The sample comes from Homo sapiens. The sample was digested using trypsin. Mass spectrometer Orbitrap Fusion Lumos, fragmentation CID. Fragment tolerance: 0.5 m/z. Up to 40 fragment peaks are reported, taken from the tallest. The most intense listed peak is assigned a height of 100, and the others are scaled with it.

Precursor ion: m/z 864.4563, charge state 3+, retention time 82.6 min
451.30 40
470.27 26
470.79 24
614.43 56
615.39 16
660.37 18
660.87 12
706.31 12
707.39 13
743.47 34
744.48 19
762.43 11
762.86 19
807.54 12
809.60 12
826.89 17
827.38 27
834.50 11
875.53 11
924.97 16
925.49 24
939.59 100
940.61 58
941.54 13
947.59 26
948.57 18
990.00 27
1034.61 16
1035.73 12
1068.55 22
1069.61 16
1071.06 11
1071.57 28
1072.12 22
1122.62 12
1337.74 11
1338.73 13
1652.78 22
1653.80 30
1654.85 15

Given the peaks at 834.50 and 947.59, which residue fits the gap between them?
Gap: 113.09 | Match: leucine or isoleucine (L/I) | Residue mass: 113.08

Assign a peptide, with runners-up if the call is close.
- (tmtpro)-LLESSLSSSEGEEPVEYK(tmtpro): high, 99%

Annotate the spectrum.
939.59 y5; 940.61 y5 iso1; 614.43 y2; 451.30 y1; 743.47 y3; 827.38 b13++; 470.27 y5++; 947.59 b6; 1652.78 b13; 1068.55 y6; 744.48 y3 iso1; 762.86 b12++; 660.37 b3 or b10-H2O++; 948.57 b6 iso1; 924.97 b15++; 1069.61 y6 iso1; 615.39 y2 iso1; 1034.61 b7; 1035.73 b7 iso1; 1071.06 b17++; 1337.74 b10; 834.50 b5; 875.53 b14++